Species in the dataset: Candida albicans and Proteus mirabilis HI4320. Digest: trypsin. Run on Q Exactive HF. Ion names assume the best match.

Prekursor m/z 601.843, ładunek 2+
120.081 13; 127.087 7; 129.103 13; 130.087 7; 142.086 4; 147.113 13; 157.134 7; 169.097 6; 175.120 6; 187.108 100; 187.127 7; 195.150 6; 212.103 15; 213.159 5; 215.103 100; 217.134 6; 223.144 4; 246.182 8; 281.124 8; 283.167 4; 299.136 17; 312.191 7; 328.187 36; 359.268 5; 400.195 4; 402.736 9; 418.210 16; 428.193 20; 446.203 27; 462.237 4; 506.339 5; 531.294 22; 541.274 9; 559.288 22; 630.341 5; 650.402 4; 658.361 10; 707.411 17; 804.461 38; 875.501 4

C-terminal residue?
Lysine, written K.

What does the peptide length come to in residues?
Number of residues: 12.

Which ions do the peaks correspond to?
147.113 y(1); 246.182 y(2); 359.268 y(3); 506.339 y(4); 707.411 y(7); 804.461 y(8); 402.736 y(8)²⁺; 875.501 y(9); 215.103 b(2); 328.187 b(3); 129.103 y(1)-H2O; 130.087 y(1)-NH3; 187.108 a(2); 169.097 internal-AP; 212.103 internal-PGG; 213.159 internal-VL; 299.136 internal-PGGS; 446.203 internal-PGGSF; 559.288 internal-PGGSFI; 120.081 immonium F

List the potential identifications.
DVLAPGGSFIVK
Assignment confidence: high, 99%
Alternatives: -

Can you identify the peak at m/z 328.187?
The signal at m/z 328.187 is annotated b(3): the first 3 residues (DVL), charge 1+.